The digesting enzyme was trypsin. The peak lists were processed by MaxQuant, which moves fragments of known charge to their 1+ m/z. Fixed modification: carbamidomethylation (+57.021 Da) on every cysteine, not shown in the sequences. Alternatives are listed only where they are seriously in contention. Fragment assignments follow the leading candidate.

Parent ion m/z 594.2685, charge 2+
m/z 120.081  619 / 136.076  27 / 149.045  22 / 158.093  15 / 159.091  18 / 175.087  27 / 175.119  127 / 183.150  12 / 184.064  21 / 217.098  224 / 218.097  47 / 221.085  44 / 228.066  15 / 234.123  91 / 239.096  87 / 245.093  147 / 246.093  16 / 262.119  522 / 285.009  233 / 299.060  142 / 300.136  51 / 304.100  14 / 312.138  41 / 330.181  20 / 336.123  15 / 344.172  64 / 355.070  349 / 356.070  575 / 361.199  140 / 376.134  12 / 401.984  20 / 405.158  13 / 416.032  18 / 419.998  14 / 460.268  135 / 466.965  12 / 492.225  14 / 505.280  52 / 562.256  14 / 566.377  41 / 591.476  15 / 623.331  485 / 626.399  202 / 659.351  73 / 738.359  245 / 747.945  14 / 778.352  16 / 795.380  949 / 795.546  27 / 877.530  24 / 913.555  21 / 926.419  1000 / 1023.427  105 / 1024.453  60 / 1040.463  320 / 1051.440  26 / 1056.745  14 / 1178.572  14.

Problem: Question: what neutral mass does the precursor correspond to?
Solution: 1186.522 Da, where the mass equals 2 times (m/z − 1.00728).

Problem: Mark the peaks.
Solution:
* 175.12 = y1
* 361.20 = y2
* 460.27 = y3
* 623.33 = y4
* 738.36 = y5
* 795.38 = y6
* 926.42 = y7
* 1040.46 = y8
* 262.12 = b2
* 158.09 = y1-NH3
* 344.17 = y2-NH3
* 778.35 = y6-NH3
* 245.09 = b2-NH3
* 376.13 = b3-NH3
* 234.12 = a2
* 218.10 = int. NM-CO
* 246.09 = int. NM
* 120.08 = Imm-F
* 136.08 = Imm-Y
* 159.09 = Imm-W

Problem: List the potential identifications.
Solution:
1. FNMGDYVWR, 99%